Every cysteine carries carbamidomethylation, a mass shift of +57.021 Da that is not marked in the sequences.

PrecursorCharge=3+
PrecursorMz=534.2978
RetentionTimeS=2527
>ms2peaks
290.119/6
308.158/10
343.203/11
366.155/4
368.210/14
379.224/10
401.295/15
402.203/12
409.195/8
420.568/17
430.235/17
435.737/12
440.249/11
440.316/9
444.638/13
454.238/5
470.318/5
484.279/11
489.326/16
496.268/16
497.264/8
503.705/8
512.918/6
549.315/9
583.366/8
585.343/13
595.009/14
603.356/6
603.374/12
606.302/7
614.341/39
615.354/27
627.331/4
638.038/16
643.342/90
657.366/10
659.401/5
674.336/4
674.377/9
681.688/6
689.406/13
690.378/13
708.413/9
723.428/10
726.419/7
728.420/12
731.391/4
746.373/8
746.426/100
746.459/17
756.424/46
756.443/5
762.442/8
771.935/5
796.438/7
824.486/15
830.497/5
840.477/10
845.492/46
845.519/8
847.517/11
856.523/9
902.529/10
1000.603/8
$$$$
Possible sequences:
* NRPQFLVGSNSLLR - 0.90
Elemental formula: C70H117N23O20; Calculated mass: 1599.8845 Da; Matched intensity: 43%; Cleavages seen: 7 of 13; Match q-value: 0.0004; Measured neutral mass: 1599.872 Da; Residues whose order the peaks leave open: N1-P3, S9-S11, L12-R14
Annotation: [(368.210, "b3"), (401.295, "y3"), (402.203, "int(SNSL)"), (470.318, "y4-H2O"), (496.268, "b4"), (585.343, "y5-NH3"), (643.342, "b5"), (657.366, "y12-NH3++"), (689.406, "y6"), (728.420, "y7-H2O"), (746.426, "y7"), (756.424, "b6"), (845.492, "y8")]

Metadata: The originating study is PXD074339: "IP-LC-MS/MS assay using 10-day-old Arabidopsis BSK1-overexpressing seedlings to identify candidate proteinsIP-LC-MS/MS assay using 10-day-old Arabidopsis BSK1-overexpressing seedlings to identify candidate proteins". The sample originates from Arabidopsis thaliana. Conditions of this sample: material: seedlings; time: 10 days; extract: anti-GFP immunoprecipitation. Digestion: trypsin. Instrument = timsTOF Pro; fragmentation = CID.